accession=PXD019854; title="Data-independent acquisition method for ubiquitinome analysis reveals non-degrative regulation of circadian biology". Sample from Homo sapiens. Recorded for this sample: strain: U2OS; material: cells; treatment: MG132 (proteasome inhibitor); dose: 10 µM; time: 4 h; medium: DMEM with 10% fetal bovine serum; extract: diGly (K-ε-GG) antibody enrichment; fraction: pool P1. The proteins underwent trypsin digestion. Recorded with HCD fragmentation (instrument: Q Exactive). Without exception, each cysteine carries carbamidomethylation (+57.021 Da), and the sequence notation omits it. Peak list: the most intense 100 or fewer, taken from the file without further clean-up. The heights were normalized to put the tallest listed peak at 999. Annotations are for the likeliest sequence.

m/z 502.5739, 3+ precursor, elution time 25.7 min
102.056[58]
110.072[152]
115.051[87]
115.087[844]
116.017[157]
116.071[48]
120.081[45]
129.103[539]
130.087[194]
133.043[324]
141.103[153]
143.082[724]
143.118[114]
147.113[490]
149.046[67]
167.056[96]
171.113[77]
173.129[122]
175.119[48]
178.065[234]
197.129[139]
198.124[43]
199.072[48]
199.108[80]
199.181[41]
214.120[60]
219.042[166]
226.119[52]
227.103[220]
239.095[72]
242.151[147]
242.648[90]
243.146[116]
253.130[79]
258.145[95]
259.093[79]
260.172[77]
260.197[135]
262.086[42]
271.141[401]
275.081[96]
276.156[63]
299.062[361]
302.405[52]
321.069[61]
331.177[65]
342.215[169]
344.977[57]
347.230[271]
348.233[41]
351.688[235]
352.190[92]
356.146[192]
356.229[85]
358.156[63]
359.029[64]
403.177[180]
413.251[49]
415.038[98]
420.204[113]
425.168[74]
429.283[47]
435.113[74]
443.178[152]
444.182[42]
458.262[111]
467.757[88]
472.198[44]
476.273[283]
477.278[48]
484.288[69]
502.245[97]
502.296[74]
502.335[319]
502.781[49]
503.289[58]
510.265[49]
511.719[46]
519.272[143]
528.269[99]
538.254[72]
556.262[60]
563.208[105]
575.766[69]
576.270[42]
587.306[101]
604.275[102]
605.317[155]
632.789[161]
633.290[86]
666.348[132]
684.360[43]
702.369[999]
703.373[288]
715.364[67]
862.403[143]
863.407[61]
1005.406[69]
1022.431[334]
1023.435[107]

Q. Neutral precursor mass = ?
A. 1504.700 Da, obtained as 3 × (m/z − 1.00728).

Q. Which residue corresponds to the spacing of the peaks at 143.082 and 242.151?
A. The separation is 99.069, consistent with valine (V) at residue mass 99.068.

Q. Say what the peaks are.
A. y1 +K 147.113 | y2 +L 260.197 | y3 +S 347.230 | y4 +E 476.273 | y5 +E 605.317 | y6 +P 702.369 | y6 2+ 351.688 | y7 +C 862.403 | y8 +C 1022.431 | y8 2+ 511.719 | y9 2+ +K[+114.0429] 632.789 | b2 +AA 143.082 | b3 +V 242.151 | b4 +K[+114.0429] 484.288 | b4 2+ 242.648 | y1-H2O 129.103 | y1-NH3 130.087 | y4-H2O 458.262 | y5-H2O 587.306 | y6-H2O 684.360 | y8-NH3 1005.406 | a2 115.087 | internal-AV-CO 143.118 | internal-AV 171.113 | internal-PE-CO 199.108 | internal-PE 227.103 | internal-EE 259.093 | internal-CC 321.069 | internal-VK[+114.0429] 342.215 | internal-PEE 356.146 | internal-K[+114.0429]C 403.177 | internal-AVK[+114.0429] 413.251 | internal-PEES 443.178 | internal-VK[+114.0429]C 502.245 | internal-PEESL 556.262 | internal-K[+114.0429]CC 563.208 | imm. E 102.056 | imm. C(cam) 133.043 | y3 M+1 348.233 | y6 2+ M+1 352.190 | internal-PEES M+1 444.182 | y4 M+1 477.278 | y9 2+ M+1 633.290 | y6 M+1 703.373 | y7 M+1 863.407 | y8 M+1 1023.435

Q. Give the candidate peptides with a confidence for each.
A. AAVK[+114.0429]CCPEESLK
Est. probability: 99%

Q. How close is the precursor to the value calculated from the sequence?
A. Theory gives m/z 502.5744; the error is then -1.0 ppm.

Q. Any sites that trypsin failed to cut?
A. Missed sites: 0.

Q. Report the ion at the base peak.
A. At m/z 702.369: y6, corresponding to the last 6 residues (PEESLK), charge 1+.

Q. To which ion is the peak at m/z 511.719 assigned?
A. The ion observed at m/z 511.719 is y8 2+. It represents the last 8 residues (CCPEESLK), charge 2+.